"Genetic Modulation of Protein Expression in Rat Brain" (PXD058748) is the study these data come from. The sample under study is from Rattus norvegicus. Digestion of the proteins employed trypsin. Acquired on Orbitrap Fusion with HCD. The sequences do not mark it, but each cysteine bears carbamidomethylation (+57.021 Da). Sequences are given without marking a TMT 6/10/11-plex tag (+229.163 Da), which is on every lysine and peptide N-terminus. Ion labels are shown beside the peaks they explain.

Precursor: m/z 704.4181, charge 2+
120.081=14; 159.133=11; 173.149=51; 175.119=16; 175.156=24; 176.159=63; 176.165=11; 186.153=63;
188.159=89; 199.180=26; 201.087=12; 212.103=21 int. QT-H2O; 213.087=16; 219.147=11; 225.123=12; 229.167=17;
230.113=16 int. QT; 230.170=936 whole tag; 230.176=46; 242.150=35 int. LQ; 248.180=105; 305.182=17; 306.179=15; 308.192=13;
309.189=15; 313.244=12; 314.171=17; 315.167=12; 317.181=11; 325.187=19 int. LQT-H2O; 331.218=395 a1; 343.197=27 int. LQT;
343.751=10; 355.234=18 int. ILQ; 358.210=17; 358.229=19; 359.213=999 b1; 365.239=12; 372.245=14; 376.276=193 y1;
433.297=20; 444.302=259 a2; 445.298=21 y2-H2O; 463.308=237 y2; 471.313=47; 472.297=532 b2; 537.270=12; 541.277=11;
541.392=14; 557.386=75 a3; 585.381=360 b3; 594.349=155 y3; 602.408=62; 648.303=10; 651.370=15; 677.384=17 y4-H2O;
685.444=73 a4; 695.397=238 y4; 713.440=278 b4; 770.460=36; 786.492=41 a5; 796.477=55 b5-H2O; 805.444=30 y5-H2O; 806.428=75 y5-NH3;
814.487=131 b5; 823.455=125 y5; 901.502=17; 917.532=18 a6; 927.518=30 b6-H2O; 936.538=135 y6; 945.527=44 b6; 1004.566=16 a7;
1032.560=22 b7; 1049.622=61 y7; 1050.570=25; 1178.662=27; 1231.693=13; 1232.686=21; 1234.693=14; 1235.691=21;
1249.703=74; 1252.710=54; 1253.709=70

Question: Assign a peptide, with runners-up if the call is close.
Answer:
#1 EILQTMSK (99%)

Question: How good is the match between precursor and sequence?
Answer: Using the theoretical m/z of 704.4177, one obtains an error of +0.5 ppm.

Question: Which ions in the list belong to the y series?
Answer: y1, y2, y3, y4, y5, y6 and y7.

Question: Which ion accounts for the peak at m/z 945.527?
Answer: The identity of the m/z 945.527 peak is b6: the first 6 residues (EILQTM), charge 1+.

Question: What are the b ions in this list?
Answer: b1, b2, b3, b4, b5, b6 and b7.